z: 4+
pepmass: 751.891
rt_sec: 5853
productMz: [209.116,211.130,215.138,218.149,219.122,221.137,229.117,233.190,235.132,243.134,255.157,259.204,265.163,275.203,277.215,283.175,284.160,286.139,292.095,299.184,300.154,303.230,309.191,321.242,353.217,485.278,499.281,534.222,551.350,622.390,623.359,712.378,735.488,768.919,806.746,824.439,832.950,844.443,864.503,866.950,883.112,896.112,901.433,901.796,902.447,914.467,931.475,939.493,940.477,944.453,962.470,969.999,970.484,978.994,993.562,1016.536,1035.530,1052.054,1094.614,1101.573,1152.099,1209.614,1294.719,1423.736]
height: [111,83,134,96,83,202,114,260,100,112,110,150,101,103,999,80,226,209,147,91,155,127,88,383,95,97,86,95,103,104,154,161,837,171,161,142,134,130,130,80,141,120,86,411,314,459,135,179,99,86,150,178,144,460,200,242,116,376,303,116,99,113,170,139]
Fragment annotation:
218.149,y2 +AK
962.470,y8
866.950,y15^2
931.475,y16^2 +E
1016.536,y18^2 +GL
1052.054,y19^2 +A
1101.573,y20^2 +V
1152.099,y21^2 +T
1209.614,y22^2 +D
806.746,y22^3
844.443,y23^3 +L
901.796,y25^3 +GD
939.493,y26^3 +L
902.447,b9
944.453,y8-H2O
978.994,y17-H2O^2
284.160,b3-H2O
286.139,internal-LGD
300.154,internal-GLE
First choice: STLGDLDTVAGLEKELSNAKEELELMAK 0.90
Calculated monoisotopic mass: 3003.5322 Da
Share of listed intensity explained: 32%
Measured neutral mass: 3003.535 Da

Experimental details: In terms of species, the sample is from Homo sapiens. Conditions of this sample: strain: HEK293; material: cell lysate; extract: GFP-Trap affinity pull-down. Proteolytic enzyme: trypsin. MS/MS on Q Exactive HF-X, fragmentation by HCD.